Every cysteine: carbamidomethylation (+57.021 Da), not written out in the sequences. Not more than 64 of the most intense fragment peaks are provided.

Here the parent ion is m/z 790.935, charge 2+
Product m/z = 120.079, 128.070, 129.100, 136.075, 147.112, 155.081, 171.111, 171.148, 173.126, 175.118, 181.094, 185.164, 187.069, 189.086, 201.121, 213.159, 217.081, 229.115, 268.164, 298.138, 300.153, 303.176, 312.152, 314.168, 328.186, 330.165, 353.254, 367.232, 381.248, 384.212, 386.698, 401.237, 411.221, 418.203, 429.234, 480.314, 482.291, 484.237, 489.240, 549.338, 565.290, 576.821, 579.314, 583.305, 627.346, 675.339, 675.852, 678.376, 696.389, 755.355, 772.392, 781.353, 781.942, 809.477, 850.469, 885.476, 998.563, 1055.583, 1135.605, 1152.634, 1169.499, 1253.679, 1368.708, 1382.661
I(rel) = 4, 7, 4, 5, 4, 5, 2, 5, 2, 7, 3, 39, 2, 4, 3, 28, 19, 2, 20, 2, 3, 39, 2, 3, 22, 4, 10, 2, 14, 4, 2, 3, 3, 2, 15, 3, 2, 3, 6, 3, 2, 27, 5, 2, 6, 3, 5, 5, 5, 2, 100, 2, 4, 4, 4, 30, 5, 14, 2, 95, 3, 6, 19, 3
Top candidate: VIDTPGLLPSVADQR, almost certain
Molecular formula: C69H117N19O23
Theoretical neutral mass: 1579.8570 Da
Matched intensity: 86%
Bond coverage: 12 of 14
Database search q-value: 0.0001
Source protein: AIG1-type G domain-containing protein (AXG93_3296s1110, A0A176WM66)
Measured neutral mass: 1579.855 Da
Order taken from the database: V1-I2, S10-V11
Fragment annotation: {"int PG": 155.081, "int GL": 171.111, "y1": 175.118, "a2": 185.164, "int AD": 187.069, "int DT-28": 189.086, "int ID-28": 201.121, "b2": 213.159, "int DT": 217.081, "int ID": 229.115, "int PGL": 268.164, "y2": 303.176, "int IDT-18": 312.152, "b3": 328.186, "int IDT": 330.165, "int PGLL": 381.248, "y7^2+": 386.698, "a4": 401.237, "b4-18": 411.221, "y3": 418.203, "b4": 429.234, "y4": 489.240, "y11^2+": 576.821, "b6": 583.305, "y12^2+": 627.346, "y6": 675.339, "y13-18^2+": 675.852, "b7-18": 678.376, "b7": 696.389, "y7": 772.392, "b8": 809.477, "y8": 885.476, "y9": 998.563, "y10": 1055.583, "y11-17": 1135.605, "y11": 1152.634, "y12": 1253.679, "y13": 1368.708}

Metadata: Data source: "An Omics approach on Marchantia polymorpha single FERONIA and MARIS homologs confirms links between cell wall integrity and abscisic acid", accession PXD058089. The sample derives from Marchantia polymorpha. Enzyme used for proteolysis: trypsin. Instrument: Q Exactive Plus; fragmentation: HCD.